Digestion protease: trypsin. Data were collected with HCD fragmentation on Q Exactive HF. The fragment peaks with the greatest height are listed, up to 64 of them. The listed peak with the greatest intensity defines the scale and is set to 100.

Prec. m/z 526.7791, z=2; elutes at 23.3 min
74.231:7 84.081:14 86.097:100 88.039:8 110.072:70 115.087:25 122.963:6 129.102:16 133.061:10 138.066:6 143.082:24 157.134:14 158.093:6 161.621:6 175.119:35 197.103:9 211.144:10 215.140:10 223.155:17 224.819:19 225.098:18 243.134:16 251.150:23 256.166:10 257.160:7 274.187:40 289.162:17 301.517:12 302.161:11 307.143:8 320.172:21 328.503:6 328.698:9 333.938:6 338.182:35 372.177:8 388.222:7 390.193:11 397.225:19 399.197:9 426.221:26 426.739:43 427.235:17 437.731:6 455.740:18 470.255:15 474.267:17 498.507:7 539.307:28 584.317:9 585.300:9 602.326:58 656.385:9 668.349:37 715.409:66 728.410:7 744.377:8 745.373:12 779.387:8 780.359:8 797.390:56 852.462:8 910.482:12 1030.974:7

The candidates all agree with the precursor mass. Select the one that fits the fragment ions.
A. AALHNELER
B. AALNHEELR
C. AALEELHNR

AALEELHNR (C). b and y ions matched: 7 for A, 7 for B and 11 for C.

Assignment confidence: near certain, 99%
Peak annotations:
y1+	175.12
y2+	289.16
y3+	426.22
y4+	539.31
y5+	668.35
y6+	797.39
y6++	399.20
y7+	910.48
y7++	455.74
b2+	143.08
b3+	256.17
y1-NH3+	158.09
y6-H2O+	779.39
y6-NH3+	780.36
y6-H2O++	390.19
a2+	115.09
int(LE-CO)	215.14
int(LH-CO)	223.16
int(LE)	243.13
int(LH)	251.15
int(LEE)	372.18
imm. L/I	86.10
imm. H	110.07
Probably co-isolated: LSHLQAEVR [z=2] - y2+ 274.19, b3+ 338.18, y4+ 474.27, y5+ 602.33, y6+ 715.41